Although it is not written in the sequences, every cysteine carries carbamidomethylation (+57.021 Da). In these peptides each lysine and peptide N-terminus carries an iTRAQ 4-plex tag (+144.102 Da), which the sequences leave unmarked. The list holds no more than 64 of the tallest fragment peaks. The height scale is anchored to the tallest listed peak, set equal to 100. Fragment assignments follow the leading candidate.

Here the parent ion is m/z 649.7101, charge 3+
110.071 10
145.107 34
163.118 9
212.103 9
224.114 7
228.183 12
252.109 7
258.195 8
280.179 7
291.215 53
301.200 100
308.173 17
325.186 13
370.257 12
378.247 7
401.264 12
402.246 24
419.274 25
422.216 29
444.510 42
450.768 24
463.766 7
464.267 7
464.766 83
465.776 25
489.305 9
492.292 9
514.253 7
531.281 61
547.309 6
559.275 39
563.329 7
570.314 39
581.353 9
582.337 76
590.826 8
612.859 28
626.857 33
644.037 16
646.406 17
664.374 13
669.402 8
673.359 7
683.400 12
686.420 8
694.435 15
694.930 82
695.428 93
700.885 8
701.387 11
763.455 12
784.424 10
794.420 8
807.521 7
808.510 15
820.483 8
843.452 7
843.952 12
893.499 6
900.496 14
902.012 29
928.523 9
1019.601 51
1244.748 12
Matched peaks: {"y1 +K": 291.215, "y2 +Q": 419.274, "y3 +Y": 582.337, "y4 +L": 695.428, "y5 +L": 808.510, "y7 +PN": 1019.601, "y8 2+ +K": 646.406, "y9 2+ +P": 694.930, "y10 2+ +H": 763.455, "y11 2+ +N": 820.483, "b1 +Y": 308.173, "b2 +N": 422.216, "b3 +H": 559.275, "b5 +PK": 928.523, "b5 2+": 464.766, "b7 2+ +PN": 570.314, "b8 2+ +L": 626.857, "b9 2+ +L": 683.400, "y2-H2O": 401.264, "y2-NH3": 402.246, "y9-NH3 2+": 686.420, "a1": 280.179, "a3": 531.281, "prec-NH3 3+": 644.037, "internal PN": 212.103, "internal NH-CO": 224.114, "internal NH": 252.109, "internal PNL": 325.186, "internal PK": 370.257, "internal PKPN": 581.353, "internal PKPNL": 694.435, "internal PKPNLL": 807.521, "imm. H": 110.071, "whole tag": 145.107}
Proposed peptides: {"YNHPKPNLLYQK": "high"}
Molecular formula: C83[13C]9H143N22[15N]3O21 | Intensity explained: 67% | Backbone bonds with an ion: 10 of 11 | Source protein: G patch domain-containing protein 4 (GPATCH4, Q5T3I0) | Observed mass: 1946.108 Da | Residues whose order the peaks leave open: P6-N7

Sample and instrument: Sample origin: Homo sapiens. Quantitative proteomics comparing a metastatic clone of the colorectal cancer cell line HCT116 with its non-metastatic parent clone. Samples were iTRAQ 4-plex labelled (metastatic: 116/117. Experimental condition: strain: HCT116; material: cells; health: colorectal cancer; itraq mix: metastatic clone (116, 117) vs non-metastatic parent clone (114, 115). Peptides were produced with trypsin as the protease. The peptides were measured on LTQ Orbitrap Velos.